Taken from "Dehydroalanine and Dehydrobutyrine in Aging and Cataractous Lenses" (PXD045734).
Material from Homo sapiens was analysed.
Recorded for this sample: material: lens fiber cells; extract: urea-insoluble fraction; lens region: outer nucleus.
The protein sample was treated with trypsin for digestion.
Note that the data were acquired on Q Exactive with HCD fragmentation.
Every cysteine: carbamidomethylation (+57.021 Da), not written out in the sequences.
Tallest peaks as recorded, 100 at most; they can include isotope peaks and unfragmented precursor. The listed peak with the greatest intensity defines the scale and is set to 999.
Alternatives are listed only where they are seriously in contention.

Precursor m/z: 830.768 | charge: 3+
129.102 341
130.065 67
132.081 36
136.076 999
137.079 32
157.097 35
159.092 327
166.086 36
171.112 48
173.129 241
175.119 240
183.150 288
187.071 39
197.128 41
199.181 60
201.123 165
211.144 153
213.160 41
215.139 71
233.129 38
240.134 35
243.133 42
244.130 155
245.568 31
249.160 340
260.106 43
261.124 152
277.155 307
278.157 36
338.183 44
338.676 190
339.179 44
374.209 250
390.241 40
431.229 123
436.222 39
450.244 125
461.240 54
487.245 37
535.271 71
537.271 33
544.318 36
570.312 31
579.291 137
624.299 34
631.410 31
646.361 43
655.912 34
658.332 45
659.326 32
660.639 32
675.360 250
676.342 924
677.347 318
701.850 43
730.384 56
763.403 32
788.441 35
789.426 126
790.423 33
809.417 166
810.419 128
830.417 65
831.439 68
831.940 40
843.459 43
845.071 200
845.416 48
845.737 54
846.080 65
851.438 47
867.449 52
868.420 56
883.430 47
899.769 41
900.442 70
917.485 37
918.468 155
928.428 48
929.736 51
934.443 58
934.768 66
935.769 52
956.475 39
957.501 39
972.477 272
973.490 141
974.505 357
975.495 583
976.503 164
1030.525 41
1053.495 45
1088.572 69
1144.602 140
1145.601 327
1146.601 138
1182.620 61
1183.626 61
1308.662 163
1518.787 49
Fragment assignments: 175.12 -> y(1) | 450.24 -> y(4) | 579.29 -> y(5) | 676.34 -> y(6) | 338.68 -> y(6)^2 | 789.43 -> y(7) | 918.47 -> y(8) | 975.50 -> y(9) | 1088.57 -> y(10) | 1145.60 -> y(11) | 1308.66 -> y(12) | 1518.79 -> y(14) | 436.22 -> b(4) | 809.42 -> b(7) | 972.48 -> b(8) | 535.27 -> b(9)^2 | 1182.62 -> b(10) | 701.85 -> b(12)^2 | 851.44 -> b(15)^2 | 659.33 -> y(6)-NH3 | 900.44 -> y(8)-H2O | 171.11 -> internal GL | 183.15 -> internal PL-CO | 187.07 -> internal GE | 211.14 -> internal PL | 215.14 -> internal EL-CO | 233.13 -> internal PY-CO | 243.13 -> internal EL | 249.16 -> internal YL-CO | 261.12 -> internal PY | 277.16 -> internal YL | 374.21 -> internal PYL | 431.23 -> internal PLYG | 461.24 -> internal SPYL | 537.27 -> internal PYLY | 136.08 -> Y immonium | 137.08 -> Y immonium iso1 | 278.16 -> internal YL iso1 | 339.18 -> y(6)^2 iso1 | 677.35 -> y(6) iso1 | 790.42 -> y(7) iso1 | 810.42 -> b(7) iso1 | 976.50 -> y(9) iso1 | 1146.60 -> y(11) iso1 | 1183.63 -> b(10) iso1
Best candidate: YGKSPYLYPLYGLGELPQ[Deamidated]GFAR
Est. probability: 98%
Also possible: n/a
Formula: C120H172N26O32
Monoisotopic mass: 2489.2631 Da
Neutral mass: 2489.282 Da